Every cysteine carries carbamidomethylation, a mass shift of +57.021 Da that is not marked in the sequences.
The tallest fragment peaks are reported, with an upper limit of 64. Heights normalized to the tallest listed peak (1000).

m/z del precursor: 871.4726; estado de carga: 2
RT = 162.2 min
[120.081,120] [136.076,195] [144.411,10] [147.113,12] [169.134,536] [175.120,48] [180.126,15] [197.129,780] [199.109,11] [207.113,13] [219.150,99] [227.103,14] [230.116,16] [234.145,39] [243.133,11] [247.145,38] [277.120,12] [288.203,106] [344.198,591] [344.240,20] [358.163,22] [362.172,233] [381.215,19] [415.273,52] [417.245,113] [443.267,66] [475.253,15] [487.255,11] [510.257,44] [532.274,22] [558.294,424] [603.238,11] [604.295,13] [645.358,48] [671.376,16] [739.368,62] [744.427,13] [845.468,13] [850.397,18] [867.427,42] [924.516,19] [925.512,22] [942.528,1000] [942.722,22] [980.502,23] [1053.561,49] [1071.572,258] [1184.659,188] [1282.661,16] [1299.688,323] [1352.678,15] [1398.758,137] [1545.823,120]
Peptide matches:
- (+26.02)-AVFVDLEPTVIDEIR	probable
Modified residues: an acetaldehyde adduct on the N-terminus
Intensity explained: 90%
Protein: Tubulin alpha-4A chain (Tuba4a, P68368)
Residues: 65-79
Taxon: Mus musculus
Interpreted peaks: imm(F) 120.081; a2 169.134; y1 175.120; b2 197.129; PT internal 199.109; VF-CO internal 219.150; EP internal 227.103; LE internal 243.133; VF internal 247.145; y2 288.203; b3 344.198; DLE internal 358.163; FVD internal 362.172; a4 415.273; y3 417.245; b4 443.267; FVDL internal 475.253; y4 532.274; b5 558.294; y5 645.358; b6 671.376; y6 744.427; y7 845.468; y8-H2O 924.516; y8-H2O isotope 925.512; y8 942.528; y9-H2O 1053.561; y9 1071.572; y10 1184.659; y11-NH3 1282.661; y11 1299.688; y12 1398.758; y13 1545.823

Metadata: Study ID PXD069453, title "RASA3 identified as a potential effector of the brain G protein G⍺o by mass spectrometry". The sample analysed here came from Mus musculus. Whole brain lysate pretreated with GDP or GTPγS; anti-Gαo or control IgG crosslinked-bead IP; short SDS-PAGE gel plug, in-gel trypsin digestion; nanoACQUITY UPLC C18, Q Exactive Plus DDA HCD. Recorded for this sample: material: whole brain lysate immunoprecipitate; treatment: anti-Gαo IP, GDP; dose: 100 µM nucleotide; extract: gel plug in-gel tryptic digest. The proteins underwent trypsin digestion. The measurements used Q Exactive Plus as the mass spectrometer and HCD for fragmentation.